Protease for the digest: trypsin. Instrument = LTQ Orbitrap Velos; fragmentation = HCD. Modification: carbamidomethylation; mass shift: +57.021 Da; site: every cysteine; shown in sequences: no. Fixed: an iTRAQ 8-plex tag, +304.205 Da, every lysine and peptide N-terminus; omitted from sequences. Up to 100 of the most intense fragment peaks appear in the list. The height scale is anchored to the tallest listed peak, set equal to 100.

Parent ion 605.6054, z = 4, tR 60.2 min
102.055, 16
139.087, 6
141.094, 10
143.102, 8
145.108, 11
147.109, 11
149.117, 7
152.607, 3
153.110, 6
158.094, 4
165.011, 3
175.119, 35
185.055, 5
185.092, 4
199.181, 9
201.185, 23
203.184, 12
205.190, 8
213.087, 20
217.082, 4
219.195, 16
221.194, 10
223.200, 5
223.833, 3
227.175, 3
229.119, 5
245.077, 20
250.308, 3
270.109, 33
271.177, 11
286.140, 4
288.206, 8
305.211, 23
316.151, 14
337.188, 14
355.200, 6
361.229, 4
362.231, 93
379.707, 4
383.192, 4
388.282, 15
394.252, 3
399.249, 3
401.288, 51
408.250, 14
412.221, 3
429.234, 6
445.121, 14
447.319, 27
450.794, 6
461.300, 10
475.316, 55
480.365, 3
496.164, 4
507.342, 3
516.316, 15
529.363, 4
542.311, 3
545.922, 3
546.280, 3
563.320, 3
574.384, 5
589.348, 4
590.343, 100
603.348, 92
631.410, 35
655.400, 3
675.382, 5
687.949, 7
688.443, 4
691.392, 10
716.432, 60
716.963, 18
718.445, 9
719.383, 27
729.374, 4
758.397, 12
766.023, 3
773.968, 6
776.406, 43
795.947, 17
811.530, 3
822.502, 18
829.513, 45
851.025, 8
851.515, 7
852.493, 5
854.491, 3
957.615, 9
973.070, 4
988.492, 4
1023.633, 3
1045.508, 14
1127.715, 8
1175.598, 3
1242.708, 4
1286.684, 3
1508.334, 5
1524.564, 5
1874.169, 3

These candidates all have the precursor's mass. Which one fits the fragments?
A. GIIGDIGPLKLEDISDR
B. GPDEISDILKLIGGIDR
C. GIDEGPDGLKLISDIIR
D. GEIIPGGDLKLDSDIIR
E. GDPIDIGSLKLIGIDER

GIDEGPDGLKLISDIIR, labeled C. Matched b and y fragment ions: 6 for A, 2 for B, 22 for C, 7 for D and 3 for E.

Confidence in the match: 0.99
Fragment assignments: 102.055 [immonium E], 158.094 [y(1)-NH3], 175.119 [y(1)], 185.092 [PD-CO internal], 199.181 [LI-CO internal], 213.087 [PD internal], 217.082 [DE-CO internal], 227.175 [LI internal], 229.119 [ID internal], 245.077 [DE internal], 270.109 [GPD internal], 271.177 [y(2)-NH3], 286.140 [DGL internal], 288.206 [y(2)], 305.211 [whole tag], 316.151 [ISD internal], 362.231 [b(1)], 383.192 [PDGL internal], 401.288 [y(3)], 429.234 [LISD internal], 447.319 [a(2)], 475.316 [b(2)], 516.316 [y(4)], 590.343 [b(3)], 603.348 [y(5)], 631.410 [y(8)²⁺], 687.949 [y(9)²⁺], 688.443 [y(9)²⁺ isotope], 691.392 [a(4)], 716.432 [y(6)], 718.445 [DGLK internal], 719.383 [b(4)], 758.397 [b(5)-H2O], 773.968 [y(11)²⁺], 776.406 [b(5)], 795.947 [b(10)²⁺], 822.502 [y(12)²⁺], 829.513 [y(7)], 851.025 [y(13)²⁺], 851.515 [y(13)²⁺ isotope], 852.493 [b(11)²⁺], 973.070 [y(15)²⁺], 988.492 [b(7)], 1045.508 [b(8)]